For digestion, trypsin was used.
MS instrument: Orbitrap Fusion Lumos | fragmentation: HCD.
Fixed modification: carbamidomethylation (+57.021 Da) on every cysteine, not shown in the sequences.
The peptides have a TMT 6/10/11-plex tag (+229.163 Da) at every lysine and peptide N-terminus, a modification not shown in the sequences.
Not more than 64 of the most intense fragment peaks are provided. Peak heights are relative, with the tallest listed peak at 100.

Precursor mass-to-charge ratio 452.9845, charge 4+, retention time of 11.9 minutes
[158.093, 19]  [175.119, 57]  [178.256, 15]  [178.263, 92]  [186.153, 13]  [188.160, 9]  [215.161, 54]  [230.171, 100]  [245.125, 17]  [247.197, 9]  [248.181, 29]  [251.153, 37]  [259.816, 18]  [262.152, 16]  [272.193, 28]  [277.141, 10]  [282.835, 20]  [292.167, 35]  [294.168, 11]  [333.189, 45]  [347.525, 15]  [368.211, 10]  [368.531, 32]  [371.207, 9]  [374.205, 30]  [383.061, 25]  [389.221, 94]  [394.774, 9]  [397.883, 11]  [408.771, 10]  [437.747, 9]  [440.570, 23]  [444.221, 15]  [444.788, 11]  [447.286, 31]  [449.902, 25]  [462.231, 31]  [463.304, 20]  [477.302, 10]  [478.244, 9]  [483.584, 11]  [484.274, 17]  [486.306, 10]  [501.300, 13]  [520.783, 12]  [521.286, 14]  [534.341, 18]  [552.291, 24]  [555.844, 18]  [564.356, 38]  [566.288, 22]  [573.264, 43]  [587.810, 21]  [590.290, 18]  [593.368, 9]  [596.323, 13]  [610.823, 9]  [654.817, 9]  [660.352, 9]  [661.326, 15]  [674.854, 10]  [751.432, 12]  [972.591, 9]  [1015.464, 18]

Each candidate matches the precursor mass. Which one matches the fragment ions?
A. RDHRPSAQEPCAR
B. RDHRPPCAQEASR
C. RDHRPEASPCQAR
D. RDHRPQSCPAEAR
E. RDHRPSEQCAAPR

Pick B, RDHRPPCAQEASR. Matches among the b and y ions: 5 for A, 11 for B, 5 for C, 5 for D and 5 for E.

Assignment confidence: high, 99%
Matched peaks: 158.09 (y1-NH3), 175.12 (y1), 230.17 (whole tag), 245.13 (y2-NH3), 251.15 (b2²⁺), 262.15 (y2), 333.19 (y3), 389.22 (b4-NH3²⁺), 437.75 (b5-NH3²⁺), 444.22 (y4-H2O), 449.90 (b9³⁺), 462.23 (y4), 484.27 (b2-NH3), 501.30 (b2), 566.29 (b7-NH3²⁺), 573.26 (y5-NH3), 590.29 (y5), 654.82 (y11²⁺), 661.33 (y6), 1015.46 (y9)